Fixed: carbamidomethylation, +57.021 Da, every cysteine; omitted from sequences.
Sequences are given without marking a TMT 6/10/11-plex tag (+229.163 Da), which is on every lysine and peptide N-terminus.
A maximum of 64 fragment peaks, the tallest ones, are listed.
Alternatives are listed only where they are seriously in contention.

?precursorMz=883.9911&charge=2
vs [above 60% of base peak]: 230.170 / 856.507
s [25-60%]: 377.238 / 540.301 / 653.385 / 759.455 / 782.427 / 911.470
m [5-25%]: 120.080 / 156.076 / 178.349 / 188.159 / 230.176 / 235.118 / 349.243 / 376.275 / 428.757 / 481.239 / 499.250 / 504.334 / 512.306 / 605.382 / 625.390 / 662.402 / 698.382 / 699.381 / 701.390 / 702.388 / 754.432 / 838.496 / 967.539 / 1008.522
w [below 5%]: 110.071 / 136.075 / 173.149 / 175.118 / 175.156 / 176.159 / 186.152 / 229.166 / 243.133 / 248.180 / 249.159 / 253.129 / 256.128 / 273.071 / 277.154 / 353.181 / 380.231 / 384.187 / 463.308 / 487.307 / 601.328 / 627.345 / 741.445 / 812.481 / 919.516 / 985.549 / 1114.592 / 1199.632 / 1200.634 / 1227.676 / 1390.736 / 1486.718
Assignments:
y1 +K: 376.275
y2 +Q: 504.334
y3 +T: 605.382
y4 +G: 662.402
y5 +P: 759.455
y5++: 380.231
y6 +P: 856.507
y6++: 428.757
y7 +E: 985.549
y8 +E: 1114.592
y9 +L: 1227.676
y10 +Y: 1390.736
b1 +F: 377.238
b2 +Y: 540.301
b3 +L: 653.385
b4 +E: 782.427
b5 +E: 911.470
b6 +P: 1008.522
y2-NH3: 487.307
y5-H2O: 741.445
y6-H2O: 838.496
y7-H2O: 967.539
a1: 349.243
a2: 512.306
a3: 625.390
a4: 754.432
int LE: 243.133
int YL-CO: 249.159
int PGT: 256.128
int YL: 277.154
int PPGT: 353.181
int PGTQ: 384.187
int PPGTQ: 481.239
F immonium: 120.080
Y immonium: 136.075
intact tag: 230.170
Putative peptide: FYLEEPPGTQK
Confidence: 0.60
Other contenders: FYIEEPPGTQK (0.40)
The sequence fits with Ile and with Leu.

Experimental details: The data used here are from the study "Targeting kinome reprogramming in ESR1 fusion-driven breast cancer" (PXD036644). The study covers Homo sapiens and Mus musculus. Experimental condition: material: patient-derived xenograft tumor; clinical group: ER-positive breast cancer; fraction: 05. Digestion protease: trypsin. MS2 spectra: HCD, acquired on LTQ Orbitrap.